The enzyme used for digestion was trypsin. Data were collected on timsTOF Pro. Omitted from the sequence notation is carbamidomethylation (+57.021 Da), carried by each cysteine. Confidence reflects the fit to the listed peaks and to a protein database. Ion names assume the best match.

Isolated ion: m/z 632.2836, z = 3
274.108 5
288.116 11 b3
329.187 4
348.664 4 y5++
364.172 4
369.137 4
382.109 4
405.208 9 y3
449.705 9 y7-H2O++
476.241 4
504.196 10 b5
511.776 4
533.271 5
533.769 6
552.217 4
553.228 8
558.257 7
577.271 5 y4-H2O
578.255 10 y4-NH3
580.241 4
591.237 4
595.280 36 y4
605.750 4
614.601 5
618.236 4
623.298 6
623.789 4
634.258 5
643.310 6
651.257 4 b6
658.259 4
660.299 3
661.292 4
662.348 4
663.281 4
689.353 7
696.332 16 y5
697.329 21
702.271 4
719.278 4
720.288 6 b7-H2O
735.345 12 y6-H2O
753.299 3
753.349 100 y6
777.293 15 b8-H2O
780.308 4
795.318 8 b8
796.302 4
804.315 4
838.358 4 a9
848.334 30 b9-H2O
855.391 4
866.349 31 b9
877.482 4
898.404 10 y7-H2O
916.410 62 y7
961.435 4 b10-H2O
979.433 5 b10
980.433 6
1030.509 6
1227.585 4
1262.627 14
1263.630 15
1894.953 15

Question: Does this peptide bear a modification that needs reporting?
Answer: Yes, this peptide has oxidation to kynurenine on W14.

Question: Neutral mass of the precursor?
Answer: From (m/z − 1.00728) × 3 we get 1893.829 Da.

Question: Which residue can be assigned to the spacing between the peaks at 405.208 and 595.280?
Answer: The gap is 190.072, which matches tryptophan (W) with oxidation to kynurenine, residue mass 190.074.

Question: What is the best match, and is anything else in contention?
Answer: ADTDTFSGALYGTW[+3.9949]TER, 90%